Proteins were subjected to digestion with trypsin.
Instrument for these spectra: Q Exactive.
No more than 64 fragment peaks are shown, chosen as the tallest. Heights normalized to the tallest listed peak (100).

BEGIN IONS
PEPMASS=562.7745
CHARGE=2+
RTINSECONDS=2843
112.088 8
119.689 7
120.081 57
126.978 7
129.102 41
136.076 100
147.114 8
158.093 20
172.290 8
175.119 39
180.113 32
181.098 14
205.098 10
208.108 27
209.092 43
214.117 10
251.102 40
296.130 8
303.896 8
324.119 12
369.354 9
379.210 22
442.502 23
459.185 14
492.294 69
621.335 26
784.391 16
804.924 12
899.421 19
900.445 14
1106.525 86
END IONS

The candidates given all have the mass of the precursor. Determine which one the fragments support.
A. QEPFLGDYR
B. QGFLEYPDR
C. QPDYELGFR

C, that is, QPDYELGFR.

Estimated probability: 99%
Explained peaks: 136.08: imm(Y) | 492.29: y4 | 120.08: imm(F) | 209.09: b2-NH3 | 175.12: y1 | 208.11: b2-H2O | 621.34: y5 | 379.21: y3 | 158.09: y1-NH3 | 899.42: y7 | 784.39: y6 | 324.12: b3-NH3 | 205.10: GF internal | 112.09: imm(R-NH3)